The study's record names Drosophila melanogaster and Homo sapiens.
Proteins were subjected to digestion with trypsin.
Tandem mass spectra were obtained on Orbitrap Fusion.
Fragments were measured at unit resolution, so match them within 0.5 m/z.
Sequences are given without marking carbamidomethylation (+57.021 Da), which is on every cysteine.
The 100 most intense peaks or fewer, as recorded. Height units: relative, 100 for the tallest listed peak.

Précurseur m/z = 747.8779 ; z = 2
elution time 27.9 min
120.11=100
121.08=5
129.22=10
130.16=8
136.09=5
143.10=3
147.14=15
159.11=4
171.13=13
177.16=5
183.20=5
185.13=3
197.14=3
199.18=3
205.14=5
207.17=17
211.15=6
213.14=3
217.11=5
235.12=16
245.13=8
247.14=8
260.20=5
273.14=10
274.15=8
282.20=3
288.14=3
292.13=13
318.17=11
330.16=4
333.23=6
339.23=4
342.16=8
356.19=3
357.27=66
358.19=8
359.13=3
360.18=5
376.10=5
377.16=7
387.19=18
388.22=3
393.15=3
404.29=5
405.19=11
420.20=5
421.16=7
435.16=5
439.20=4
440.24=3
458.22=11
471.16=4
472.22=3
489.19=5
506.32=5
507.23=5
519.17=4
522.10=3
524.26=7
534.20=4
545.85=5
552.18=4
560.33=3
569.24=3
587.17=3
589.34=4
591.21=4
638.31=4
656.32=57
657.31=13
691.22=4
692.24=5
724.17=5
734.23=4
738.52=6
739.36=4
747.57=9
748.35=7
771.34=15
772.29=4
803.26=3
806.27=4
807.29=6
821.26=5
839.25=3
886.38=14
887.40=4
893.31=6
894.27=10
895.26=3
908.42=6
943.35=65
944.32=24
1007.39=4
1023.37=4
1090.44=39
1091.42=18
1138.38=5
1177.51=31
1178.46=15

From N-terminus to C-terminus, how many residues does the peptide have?
Its length is 14 residues.

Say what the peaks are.
y1 +K = 147.14 | y2 +L = 260.20 | y3 +P = 357.27 | y4 +T = 458.22 | y6 +PT = 656.32 | y7 +D = 771.34 | y8 +D = 886.38 | y9 +G = 943.35 | y10 +F = 1090.44 | y11 +S = 1177.51 | b2 +LG = 171.13 | b3 +F = 318.17 | b4 +S = 405.19 | b5 +F = 552.18 | b7 +GD = 724.17 | b8 +D = 839.25 | b11 +PTT = 1138.38 | y3-H2O = 339.23 | y6-H2O = 638.31 | b4-H2O = 387.19 | b5-H2O = 534.20 | b6-H2O = 591.21 | b8-H2O = 821.26 | a2 = 143.10 | a5 = 524.26 | F immonium = 120.11 | y3 iso1 = 358.19 | b4-H2O iso1 = 388.22 | y6 iso1 = 657.31 | y7 iso1 = 772.29 | y8 iso1 = 887.40 | y9 iso1 = 944.32 | y10 iso1 = 1091.42 | y11 iso1 = 1178.46

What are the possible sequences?
LGFSFGDDPTTPLK, 99%

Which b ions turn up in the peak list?
b2, b3, b4, b5, b7, b8 and b11.

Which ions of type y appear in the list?
y1, y2, y3, y4, y6, y7, y8, y9, y10 and y11.